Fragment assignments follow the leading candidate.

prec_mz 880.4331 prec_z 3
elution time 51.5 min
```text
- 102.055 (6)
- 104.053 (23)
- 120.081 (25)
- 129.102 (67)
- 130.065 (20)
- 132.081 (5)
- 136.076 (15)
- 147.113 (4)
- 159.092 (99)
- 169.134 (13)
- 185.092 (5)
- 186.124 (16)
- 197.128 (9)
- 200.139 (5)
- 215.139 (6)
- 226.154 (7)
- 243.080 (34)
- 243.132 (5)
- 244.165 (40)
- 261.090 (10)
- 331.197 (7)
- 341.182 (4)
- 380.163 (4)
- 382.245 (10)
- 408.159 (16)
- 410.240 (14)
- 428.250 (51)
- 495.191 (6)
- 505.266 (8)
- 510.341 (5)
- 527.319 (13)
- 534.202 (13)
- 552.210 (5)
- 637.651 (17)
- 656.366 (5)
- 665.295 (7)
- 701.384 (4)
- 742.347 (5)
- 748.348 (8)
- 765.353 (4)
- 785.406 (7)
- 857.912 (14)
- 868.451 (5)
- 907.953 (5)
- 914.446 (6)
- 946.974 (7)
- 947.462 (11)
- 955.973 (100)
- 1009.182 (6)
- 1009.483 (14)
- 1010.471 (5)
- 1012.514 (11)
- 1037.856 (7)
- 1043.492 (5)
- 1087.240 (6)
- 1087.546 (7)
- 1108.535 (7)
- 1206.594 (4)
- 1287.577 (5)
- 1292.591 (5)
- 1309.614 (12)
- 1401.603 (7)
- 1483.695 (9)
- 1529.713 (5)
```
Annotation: 147.113 (y1), 244.165 (y2), 331.197 (y3), 428.250 (y4), 527.319 (y5), 656.366 (y6), 785.406 (y7), 914.446 (y8), 1043.492 (y9), 1401.603 (y12), 1529.713 (y13), 765.353 (y13^2), 857.912 (y15^2), 955.973 (y17^2), 1012.514 (y18^2), 129.102 (y1-18), 226.154 (y2-18), 410.240 (y4-18), 946.974 (y17-18^2), 947.462 (y17-17^2), 102.055 (a1), 169.134 (PV-28 internal), 185.092 (PS internal), 186.124 (GK internal), 197.128 (PV internal), 382.245 (PVGK internal), 510.341 (PVGKK internal), 159.092 (W immonium)
Suggested sequence: EVSNWLPVGKKNEDEEEEVPSPK (very high, 99%)
Elemental formula: C115H179N29O42 | Monoisotopic mass: 2638.2762 Da | Mass error: +0.5 ppm | Source protein: Synapse-associated protein of 47 kDa-like isoform X1 (LOC103514459, A0A1S4EI98) | Taxon: Diaphorina citri | Precursor neutral mass: 2638.277 Da | Stretches of unproven order: E1-W5, P7-V8, G9-K10, N12-D14

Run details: Origin (species): Diaphorina citri. The peptides were measured without protease digestion. The instrument was Orbitrap Fusion Lumos.